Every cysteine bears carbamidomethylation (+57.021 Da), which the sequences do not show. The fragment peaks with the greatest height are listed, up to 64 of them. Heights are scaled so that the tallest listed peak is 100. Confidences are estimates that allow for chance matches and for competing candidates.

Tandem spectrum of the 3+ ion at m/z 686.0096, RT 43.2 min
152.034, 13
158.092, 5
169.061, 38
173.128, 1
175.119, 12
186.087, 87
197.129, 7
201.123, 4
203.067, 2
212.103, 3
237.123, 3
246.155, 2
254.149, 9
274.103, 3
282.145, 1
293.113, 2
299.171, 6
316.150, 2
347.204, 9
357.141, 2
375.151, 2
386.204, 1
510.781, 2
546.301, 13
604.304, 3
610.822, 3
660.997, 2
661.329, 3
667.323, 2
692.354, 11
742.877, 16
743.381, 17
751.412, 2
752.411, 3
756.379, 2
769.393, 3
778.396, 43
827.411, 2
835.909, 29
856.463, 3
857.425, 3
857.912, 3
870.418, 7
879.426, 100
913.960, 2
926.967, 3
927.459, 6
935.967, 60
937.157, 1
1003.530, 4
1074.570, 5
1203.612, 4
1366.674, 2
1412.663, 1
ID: GQISDATYEAFLRQETAR (99%)
Modified residues: none
Elemental formula: C88H138N26O31
Theoretical neutral mass: 2055.0021 Da
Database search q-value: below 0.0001
Taxon: Caulobacter vibrioides
Order not fixed by the main ion series: G1-Q2, F11-R13, Q14-E15
Marked peaks: y15^2 = 879.426, b2 = 186.087, y16^2 = 935.967, y13^2 = 778.396, b2-NH3 = 169.061, y14^2 = 835.909, y6-NH3 = 743.381, y12^2 = 742.877, y9^2 = 546.301, y1 = 175.119, y11^2 = 692.354, y3 = 347.204, y15-H2O^2 = 870.418, y16-NH3^2 = 927.459, b3 = 299.171, a2 = 158.092, y9-NH3 = 1074.570, y10-NH3 = 1203.612, IS internal = 201.123, y8-NH3 = 1003.530, y16-H2O^2 = 926.967, y5 = 604.304, SDA internal = 274.103, y13-H2O^2 = 769.393, y10^2 = 610.822, y7-NH3 = 856.463, y8^2 = 510.781, SDAT internal = 375.151, YE internal = 293.113, ISD internal = 316.150, y11-NH3 = 1366.674, SD internal = 203.067, y2 = 246.155, b4 = 386.204, IS-CO internal = 173.128, b3-NH3 = 282.145

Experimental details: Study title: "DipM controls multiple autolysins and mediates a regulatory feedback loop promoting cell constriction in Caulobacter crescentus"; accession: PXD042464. This sample is of Caulobacter vibrioides origin. Sample details: strain: NA1000 derivative; material: cells; extract: anti-FLAG co-immunoprecipitation after formaldehyde crosslinking. The protease used was trypsin. Instrument and fragmentation method: Q Exactive Plus, HCD.